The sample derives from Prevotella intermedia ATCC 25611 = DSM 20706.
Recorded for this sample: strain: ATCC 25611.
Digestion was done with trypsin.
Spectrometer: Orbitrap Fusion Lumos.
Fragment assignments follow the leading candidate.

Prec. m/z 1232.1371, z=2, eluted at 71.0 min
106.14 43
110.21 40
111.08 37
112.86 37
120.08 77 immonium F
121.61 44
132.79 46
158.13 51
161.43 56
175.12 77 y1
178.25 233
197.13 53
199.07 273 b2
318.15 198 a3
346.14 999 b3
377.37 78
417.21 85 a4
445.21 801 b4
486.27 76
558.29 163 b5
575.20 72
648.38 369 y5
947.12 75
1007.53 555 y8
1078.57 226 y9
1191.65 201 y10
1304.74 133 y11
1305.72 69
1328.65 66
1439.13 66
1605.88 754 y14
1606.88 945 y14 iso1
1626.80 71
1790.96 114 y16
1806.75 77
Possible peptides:
- (+26.02)-DGFVIDGQPGFILAPFDQVFVR (confidence 90%)
Modified residues: an acetaldehyde adduct on the N-terminus; Calculated mass: 2462.2634 Da; Precursor error: -1.5 ppm; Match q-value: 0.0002